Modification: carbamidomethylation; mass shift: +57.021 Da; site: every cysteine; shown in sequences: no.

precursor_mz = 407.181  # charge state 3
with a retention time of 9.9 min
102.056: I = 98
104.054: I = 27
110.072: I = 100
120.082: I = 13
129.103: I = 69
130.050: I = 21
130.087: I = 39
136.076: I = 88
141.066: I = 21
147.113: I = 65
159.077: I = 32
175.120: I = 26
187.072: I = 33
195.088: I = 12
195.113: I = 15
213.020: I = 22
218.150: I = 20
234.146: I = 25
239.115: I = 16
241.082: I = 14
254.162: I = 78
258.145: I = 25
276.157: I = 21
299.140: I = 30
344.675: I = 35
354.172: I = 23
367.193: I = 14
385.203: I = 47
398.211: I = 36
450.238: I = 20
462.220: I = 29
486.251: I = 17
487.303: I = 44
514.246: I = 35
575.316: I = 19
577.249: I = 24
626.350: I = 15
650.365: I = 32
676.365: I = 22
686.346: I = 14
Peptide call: RPMEEDGEEK
P(correct): 0.99
Monoisotopic mass: 1218.5187 Da
Explained intensity: 44%
Backbone bonds with an ion: 7 of 9
Protein match: Interleukin enhancer-binding factor 3 (ILF3, Q12906)
Taxon: Homo sapiens
Annotated peaks: {"immonium E": 102.06, "immonium M": 104.05, "y1-H2O": 129.10, "y1-NH3": 130.09, "y1": 147.11, "b2": 254.16, "y2-H2O": 258.15, "y2": 276.16, "b3-H2O": 367.19, "b3": 385.20, "y4": 462.22, "a4": 486.25, "b4": 514.25, "y5": 577.25}

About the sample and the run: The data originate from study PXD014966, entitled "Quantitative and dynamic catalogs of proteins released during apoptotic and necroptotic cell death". The sample comes from Homo sapiens. The sample: time: 7 h; method: label-free. The protease here was trypsin. Fragmentation | HCD.